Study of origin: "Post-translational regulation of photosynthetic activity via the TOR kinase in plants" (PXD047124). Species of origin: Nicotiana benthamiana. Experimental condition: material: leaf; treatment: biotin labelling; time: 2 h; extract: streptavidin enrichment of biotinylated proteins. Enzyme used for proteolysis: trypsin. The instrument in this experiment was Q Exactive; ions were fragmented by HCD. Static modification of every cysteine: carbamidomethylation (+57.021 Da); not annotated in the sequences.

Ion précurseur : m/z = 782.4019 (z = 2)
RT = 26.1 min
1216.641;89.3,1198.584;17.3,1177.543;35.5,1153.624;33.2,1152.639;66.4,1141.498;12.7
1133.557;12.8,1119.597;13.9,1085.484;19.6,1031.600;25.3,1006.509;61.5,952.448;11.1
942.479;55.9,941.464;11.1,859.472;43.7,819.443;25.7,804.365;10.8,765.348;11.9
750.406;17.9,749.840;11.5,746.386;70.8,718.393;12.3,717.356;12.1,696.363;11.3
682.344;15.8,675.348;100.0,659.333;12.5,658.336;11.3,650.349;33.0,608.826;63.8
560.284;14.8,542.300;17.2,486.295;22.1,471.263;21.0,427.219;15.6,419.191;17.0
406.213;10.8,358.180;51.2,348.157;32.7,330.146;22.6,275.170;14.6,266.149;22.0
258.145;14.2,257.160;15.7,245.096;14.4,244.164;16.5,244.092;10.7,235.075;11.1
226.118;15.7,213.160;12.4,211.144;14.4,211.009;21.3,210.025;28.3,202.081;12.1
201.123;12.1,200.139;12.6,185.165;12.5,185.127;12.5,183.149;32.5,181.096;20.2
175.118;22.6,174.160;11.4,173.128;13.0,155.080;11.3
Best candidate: ISM[+15.9949]PIM[+15.9949]IAPTAMQK
Conf.: 99%
PTMs: oxidation on M3 and oxidation on M6
Formula: C67H118N16O20S3
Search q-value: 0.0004
Marked peaks: a2 at 173.128; b2 at 201.123; y2-H2O at 257.160; y2-NH3 at 258.145; y2 at 275.170; b3-H2O at 330.146; b3 at 348.157; int. M[+15.9949]PI at 358.180; y3 at 406.213; int. PIM[+15.9949]I at 471.263; int. PIM[+15.9949]IA at 542.300; y5-H2O at 560.284; y11^2 at 608.826; y6 at 675.348; y12^2 at 682.344; y13-NH3^2 at 717.356; y7 at 746.386; p-CH4SO^2 at 750.406; y8 at 859.472; y9 at 1006.509; y10 at 1119.597; y11-CH4SO at 1152.639; y11 at 1216.641